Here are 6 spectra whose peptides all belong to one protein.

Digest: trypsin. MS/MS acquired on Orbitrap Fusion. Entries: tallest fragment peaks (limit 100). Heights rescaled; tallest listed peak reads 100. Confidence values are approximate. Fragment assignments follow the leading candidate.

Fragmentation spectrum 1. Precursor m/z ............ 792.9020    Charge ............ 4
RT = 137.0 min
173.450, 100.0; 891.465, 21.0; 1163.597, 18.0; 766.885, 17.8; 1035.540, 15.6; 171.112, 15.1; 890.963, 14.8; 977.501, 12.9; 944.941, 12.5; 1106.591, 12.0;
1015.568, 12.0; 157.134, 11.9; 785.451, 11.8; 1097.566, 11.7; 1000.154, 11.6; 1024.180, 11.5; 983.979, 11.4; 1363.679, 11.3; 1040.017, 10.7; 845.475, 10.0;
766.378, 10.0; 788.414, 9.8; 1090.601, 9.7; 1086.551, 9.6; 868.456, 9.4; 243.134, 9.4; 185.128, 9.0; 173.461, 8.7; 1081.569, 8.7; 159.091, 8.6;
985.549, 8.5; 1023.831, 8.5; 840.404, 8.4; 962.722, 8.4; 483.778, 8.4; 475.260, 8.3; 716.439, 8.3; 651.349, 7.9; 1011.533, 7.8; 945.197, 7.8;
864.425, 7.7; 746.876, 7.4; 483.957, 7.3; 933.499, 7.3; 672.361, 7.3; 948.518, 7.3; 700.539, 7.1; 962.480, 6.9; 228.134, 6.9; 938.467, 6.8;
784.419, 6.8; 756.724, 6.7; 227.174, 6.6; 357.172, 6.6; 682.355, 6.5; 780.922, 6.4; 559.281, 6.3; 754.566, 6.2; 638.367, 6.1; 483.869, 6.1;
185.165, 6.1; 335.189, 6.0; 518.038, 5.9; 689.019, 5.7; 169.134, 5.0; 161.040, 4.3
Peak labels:
* 159.091 = imm. W
* 171.112 = b2
* 228.134 = b3
* 335.189 = y3
* 357.172 = b4
* 559.281 = y5
* 672.361 = y6
* 682.355 = y13^2
* 746.876 = y14^2
* 785.451 = y7
* 788.414 = precursor-H2O^4
* 864.425 = b8
* 948.518 = y8
* 977.501 = b9
* 1000.154 = y27^3
* 1023.831 = y28^3
* 1035.540 = y9
* 1040.017 = y19^2
* 1090.601 = b10
* 1106.591 = y10
* 1163.597 = y11
* 1363.679 = y13
Suggested sequence: VAGEEIQHILIGETWEEAGASYILSHTSK
Probability: 99%

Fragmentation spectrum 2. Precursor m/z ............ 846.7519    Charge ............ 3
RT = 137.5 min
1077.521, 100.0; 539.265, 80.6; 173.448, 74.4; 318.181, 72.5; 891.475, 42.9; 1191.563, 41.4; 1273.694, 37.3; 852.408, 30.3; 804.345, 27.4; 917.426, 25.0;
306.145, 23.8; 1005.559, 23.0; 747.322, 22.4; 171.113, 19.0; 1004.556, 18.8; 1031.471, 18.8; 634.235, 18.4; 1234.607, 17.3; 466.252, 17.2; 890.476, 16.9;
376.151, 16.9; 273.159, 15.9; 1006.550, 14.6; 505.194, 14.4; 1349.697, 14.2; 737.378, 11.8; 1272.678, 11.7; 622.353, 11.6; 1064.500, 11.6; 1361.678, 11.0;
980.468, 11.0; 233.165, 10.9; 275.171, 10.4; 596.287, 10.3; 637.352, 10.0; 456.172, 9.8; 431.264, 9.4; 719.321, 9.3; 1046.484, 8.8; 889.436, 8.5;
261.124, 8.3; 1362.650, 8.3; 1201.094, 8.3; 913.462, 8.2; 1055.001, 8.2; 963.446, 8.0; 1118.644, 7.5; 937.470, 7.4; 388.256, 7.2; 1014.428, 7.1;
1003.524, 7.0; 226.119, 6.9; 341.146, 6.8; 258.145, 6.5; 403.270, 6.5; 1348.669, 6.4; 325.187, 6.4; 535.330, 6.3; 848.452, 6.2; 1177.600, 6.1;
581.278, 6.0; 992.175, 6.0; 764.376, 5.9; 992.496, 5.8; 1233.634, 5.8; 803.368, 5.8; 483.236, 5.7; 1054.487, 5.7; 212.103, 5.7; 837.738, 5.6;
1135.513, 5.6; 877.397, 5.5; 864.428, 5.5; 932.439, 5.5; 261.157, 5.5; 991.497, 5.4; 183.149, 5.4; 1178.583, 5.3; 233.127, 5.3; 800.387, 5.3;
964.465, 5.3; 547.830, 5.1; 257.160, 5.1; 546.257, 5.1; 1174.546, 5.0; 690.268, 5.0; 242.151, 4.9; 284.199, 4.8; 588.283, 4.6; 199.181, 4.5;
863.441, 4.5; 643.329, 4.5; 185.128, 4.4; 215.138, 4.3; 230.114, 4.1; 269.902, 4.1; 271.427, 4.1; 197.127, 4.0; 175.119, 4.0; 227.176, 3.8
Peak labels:
* 171.113 = b2
* 212.103 = internal-NP
* 226.119 = internal-PQ
* 233.127 = internal-PY-CO
* 242.151 = internal-LQ
* 257.160 = y2-H2O
* 258.145 = y2-NH3
* 261.124 = internal-PY
* 275.171 = y2
* 284.199 = internal-LGI
* 318.181 = b3
* 325.187 = internal-INP
* 341.146 = internal-PQD
* 376.151 = internal-PYD
* 388.256 = y3
* 403.270 = a4
* 431.264 = b4
* 456.172 = internal-PQDD
* 505.194 = internal-PYDE
* 535.330 = y4
* 539.265 = y9^2
* 596.287 = y10^2
* 622.353 = y5
* 634.235 = internal-PYDEE
* 690.268 = internal-PQDDSF
* 737.378 = y6
* 747.322 = internal-PYDEEL
* 852.408 = y7
* 917.426 = b8-H2O
* 963.446 = y8-NH3
* 980.468 = y8
* 1046.484 = b9-H2O
* 1054.487 = y18^2
* 1064.500 = b9
* 1077.521 = y9
* 1174.546 = y10-NH3
* 1191.563 = y10
* 1234.607 = b11
* 1361.678 = y12
Suggested sequence: AVFLPYDEELGINPQDDSFLQK
Probability: 99%

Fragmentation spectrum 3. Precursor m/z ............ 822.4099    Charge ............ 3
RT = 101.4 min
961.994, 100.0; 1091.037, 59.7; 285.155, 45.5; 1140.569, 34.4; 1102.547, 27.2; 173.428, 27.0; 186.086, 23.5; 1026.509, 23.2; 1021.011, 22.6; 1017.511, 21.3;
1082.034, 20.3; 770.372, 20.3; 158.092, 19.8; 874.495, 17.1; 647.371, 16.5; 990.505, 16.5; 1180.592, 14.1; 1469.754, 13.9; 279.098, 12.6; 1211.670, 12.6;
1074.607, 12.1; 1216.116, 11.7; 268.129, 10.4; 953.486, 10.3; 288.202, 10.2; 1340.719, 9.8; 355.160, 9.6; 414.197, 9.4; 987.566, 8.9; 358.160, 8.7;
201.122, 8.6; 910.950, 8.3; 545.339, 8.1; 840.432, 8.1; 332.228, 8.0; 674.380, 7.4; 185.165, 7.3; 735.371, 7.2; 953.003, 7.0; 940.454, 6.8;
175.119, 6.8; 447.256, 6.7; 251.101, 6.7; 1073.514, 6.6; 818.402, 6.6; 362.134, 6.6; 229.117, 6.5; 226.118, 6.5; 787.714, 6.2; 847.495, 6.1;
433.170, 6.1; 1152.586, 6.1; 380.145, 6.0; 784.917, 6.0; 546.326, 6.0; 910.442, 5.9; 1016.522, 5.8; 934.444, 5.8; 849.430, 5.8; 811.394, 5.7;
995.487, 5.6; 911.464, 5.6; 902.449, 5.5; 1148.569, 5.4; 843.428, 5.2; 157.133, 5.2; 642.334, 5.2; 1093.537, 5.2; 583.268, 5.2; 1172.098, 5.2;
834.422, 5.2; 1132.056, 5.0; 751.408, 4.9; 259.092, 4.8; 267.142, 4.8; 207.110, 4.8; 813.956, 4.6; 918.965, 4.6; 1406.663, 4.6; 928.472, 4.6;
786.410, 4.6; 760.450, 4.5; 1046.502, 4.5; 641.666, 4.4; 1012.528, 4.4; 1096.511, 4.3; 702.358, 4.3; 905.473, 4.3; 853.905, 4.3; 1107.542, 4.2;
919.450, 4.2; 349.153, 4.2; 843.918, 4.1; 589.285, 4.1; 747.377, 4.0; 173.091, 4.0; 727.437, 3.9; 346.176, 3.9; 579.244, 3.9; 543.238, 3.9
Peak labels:
* 158.092 = a2
* 175.119 = y1
* 186.086 = b2
* 201.122 = internal-SL
* 229.117 = internal-VE
* 259.092 = internal-EE
* 267.142 = b3-H2O
* 268.129 = b3-NH3
* 285.155 = b3
* 355.160 = internal-PEQ
* 358.160 = internal-VEE
* 414.197 = b4
* 543.238 = b5
* 545.339 = y5
* 583.268 = internal-PEQVE
* 674.380 = y6
* 735.371 = y13^2
* 784.917 = y14^2
* 840.432 = y15-NH3^2
* 874.495 = y8
* 953.486 = y17-NH3^2
* 961.994 = y17^2
* 987.566 = y9
* 1017.511 = y18-H2O^2
* 1026.509 = y18^2
* 1074.607 = y10
* 1082.034 = y19-H2O^2
* 1091.037 = y19^2
* 1096.511 = b20^2
* 1132.056 = y20-NH3^2
* 1140.569 = y20^2
* 1211.670 = y11
* 1340.719 = y12
* 1469.754 = y13
Suggested sequence: NAVEEPEQVEEHSLSLETGLVR
Probability: 99%
Probable co-eluting peptide: YDTAQGGYAGVYGQGLHTVEAGEDSITVDGKK, charge 4, m/z 822.39; its peaks: b2 279.098, y3 332.228, b3 380.145, y4 447.256, y5 546.326, y6 647.371, y7 760.450, y11 1148.569

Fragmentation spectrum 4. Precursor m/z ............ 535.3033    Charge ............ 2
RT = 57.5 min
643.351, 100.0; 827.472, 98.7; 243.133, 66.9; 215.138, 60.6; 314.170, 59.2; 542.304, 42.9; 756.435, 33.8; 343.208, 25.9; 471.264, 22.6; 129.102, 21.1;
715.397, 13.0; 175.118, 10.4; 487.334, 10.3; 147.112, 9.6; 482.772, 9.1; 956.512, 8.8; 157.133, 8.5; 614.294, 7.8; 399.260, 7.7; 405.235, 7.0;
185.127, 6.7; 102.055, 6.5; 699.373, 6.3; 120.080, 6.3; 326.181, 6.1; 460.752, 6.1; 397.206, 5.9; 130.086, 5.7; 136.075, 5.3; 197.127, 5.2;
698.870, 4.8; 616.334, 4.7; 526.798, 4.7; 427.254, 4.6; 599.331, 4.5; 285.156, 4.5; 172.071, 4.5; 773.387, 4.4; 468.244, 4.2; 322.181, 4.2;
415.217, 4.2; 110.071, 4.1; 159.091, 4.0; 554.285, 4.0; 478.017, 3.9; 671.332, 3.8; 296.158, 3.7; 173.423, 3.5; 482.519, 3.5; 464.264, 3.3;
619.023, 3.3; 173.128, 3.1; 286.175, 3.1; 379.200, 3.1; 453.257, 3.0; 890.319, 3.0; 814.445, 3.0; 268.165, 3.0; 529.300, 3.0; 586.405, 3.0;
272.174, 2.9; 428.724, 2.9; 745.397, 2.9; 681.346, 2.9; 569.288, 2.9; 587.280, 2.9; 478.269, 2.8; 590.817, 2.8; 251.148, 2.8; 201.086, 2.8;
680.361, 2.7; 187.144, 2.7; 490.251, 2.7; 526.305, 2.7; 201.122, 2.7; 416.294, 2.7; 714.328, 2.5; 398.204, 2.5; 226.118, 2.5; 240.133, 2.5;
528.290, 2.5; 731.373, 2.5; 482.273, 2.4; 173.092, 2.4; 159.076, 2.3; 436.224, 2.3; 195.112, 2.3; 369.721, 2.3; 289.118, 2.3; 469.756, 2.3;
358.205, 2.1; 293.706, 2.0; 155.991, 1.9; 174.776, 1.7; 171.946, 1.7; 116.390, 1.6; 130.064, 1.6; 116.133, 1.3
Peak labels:
* 102.055 = imm. E
* 157.133 = internal-AL-CO
* 173.092 = internal-TA
* 175.118 = y1
* 185.127 = internal-AL
* 201.086 = internal-EA
* 215.138 = a2
* 226.118 = internal-QP
* 243.133 = b2
* 286.175 = a3
* 296.158 = b3-H2O
* 314.170 = b3
* 322.181 = y6^2
* 326.181 = y3-NH3
* 343.208 = y3
* 398.204 = internal-TAQP
* 399.260 = a4
* 405.235 = y8-H2O^2
* 415.217 = internal-EALT
* 427.254 = b4
* 453.257 = y4-H2O
* 469.756 = y9-H2O^2
* 471.264 = y4
* 542.304 = y5
* 643.351 = y6
* 756.435 = y7
* 827.472 = y8
* 956.512 = y9
Suggested sequence: LEALTAQPAR
Probability: 99%

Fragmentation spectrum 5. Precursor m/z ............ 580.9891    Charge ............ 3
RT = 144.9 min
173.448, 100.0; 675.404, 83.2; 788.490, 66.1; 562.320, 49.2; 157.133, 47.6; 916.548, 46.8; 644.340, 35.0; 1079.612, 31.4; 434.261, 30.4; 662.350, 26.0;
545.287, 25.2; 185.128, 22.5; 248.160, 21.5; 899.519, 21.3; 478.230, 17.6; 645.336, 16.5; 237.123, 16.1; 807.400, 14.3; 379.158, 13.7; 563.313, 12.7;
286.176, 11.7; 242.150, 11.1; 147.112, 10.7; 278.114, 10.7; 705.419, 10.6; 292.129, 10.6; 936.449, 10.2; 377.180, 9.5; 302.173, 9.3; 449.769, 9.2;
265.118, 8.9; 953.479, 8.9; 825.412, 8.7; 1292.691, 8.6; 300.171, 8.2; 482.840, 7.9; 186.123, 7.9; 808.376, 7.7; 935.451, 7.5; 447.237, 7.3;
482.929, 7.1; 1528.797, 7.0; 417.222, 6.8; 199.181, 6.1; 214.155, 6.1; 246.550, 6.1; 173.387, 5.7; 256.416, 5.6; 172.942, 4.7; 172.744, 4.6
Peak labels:
* 147.112 = y1
* 157.133 = a2
* 185.128 = b2
* 214.155 = internal-QL-CO
* 237.123 = internal-TY-CO
* 242.150 = internal-QL
* 248.160 = y2
* 265.118 = internal-TY
* 278.114 = internal-YN
* 286.176 = b3
* 292.129 = internal-YQ
* 377.180 = internal-YNV
* 379.158 = internal-TYN
* 434.261 = y4
* 449.769 = y8-H2O^2
* 478.230 = internal-TYNV
* 545.287 = y5-NH3
* 562.320 = y5
* 644.340 = b6-H2O
* 662.350 = b6
* 675.404 = y6
* 788.490 = y7
* 807.400 = b7-H2O
* 825.412 = b7
* 899.519 = y8-NH3
* 916.548 = y8
* 935.451 = b8-H2O
* 936.449 = b8-NH3
* 953.479 = b8
* 1079.612 = y9
Suggested sequence: ALTYNVYQLLQSVTK
Probability: 99%

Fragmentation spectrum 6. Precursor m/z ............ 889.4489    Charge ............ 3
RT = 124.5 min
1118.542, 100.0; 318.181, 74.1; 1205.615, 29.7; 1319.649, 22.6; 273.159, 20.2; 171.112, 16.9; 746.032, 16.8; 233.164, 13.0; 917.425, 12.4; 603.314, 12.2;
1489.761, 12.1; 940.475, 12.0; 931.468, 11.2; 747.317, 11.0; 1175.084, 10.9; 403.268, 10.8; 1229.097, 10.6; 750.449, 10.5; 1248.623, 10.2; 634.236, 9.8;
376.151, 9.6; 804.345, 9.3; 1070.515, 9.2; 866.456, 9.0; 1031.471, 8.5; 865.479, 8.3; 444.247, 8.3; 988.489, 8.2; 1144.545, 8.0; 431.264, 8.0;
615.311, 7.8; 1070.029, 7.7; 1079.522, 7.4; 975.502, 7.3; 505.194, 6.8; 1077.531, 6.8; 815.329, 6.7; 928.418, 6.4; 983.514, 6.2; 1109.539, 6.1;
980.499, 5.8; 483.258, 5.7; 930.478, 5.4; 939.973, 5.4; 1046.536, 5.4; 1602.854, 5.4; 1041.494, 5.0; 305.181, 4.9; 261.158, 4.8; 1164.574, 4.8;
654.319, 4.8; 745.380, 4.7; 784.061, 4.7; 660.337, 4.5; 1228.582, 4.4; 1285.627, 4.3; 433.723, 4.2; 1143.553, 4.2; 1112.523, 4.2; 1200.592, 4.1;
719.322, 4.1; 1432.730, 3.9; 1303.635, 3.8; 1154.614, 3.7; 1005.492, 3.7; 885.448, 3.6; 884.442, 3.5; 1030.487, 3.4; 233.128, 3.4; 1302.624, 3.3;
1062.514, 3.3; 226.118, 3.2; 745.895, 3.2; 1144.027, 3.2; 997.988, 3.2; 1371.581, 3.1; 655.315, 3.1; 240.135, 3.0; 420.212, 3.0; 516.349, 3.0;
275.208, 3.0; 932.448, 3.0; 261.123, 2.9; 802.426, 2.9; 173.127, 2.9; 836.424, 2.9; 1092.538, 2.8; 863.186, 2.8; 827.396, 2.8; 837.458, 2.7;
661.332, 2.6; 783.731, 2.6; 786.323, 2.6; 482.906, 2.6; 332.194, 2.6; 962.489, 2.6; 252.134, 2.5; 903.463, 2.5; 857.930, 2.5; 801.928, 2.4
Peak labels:
* 171.112 = b2
* 226.118 = internal-PQ
* 233.128 = internal-PY-CO
* 233.164 = internal-FL-CO
* 261.123 = internal-PY
* 261.158 = internal-FL
* 275.208 = y2
* 318.181 = b3
* 376.151 = internal-PYD
* 403.268 = y3
* 431.264 = b4
* 505.194 = internal-PYDE
* 516.349 = y4
* 603.314 = y10^2
* 634.236 = internal-PYDEE
* 660.337 = y11^2
* 745.380 = y13^2
* 747.317 = internal-PYDEEL
* 750.449 = y6
* 801.928 = y14^2
* 802.426 = y14^2 isotope
* 857.930 = y15-NH3^2
* 865.479 = y7
* 866.456 = y15^2
* 917.425 = b8-H2O
* 962.489 = y8-H2O
* 980.499 = y8
* 988.489 = y17^2
* 1070.029 = y18^2
* 1109.539 = y19-H2O^2
* 1118.542 = y19^2
* 1175.084 = y20^2
* 1205.615 = y10
* 1248.623 = y21^2
* 1302.624 = y11-NH3
* 1303.635 = y11-NH3 isotope
* 1319.649 = y11
* 1432.730 = y12
* 1489.761 = y13
* 1602.854 = y14
Suggested sequence: AVFLPYDEELGINPQDDSFLQKK
Probability: 99%

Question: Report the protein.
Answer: Glycosyl hydrolase family 65 central catalytic domain protein (CLOSTASPAR_01595, C0CX74, [Clostridium] asparagiforme).

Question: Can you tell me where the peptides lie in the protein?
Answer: VAGEEIQHILIGETWEEAGASYILSHTSK (192-220), NAVEEPEQVEEHSLSLETGLVR (231-252), LEALTAQPAR (290-299), ALTYNVYQLLQSVTK (329-343), AVFLPYDEELGINPQDDSFLQK (550-571), AVFLPYDEELGINPQDDSFLQKK (550-572).

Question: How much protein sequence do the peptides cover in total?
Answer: Out of 769 residues, 99; that is 13%.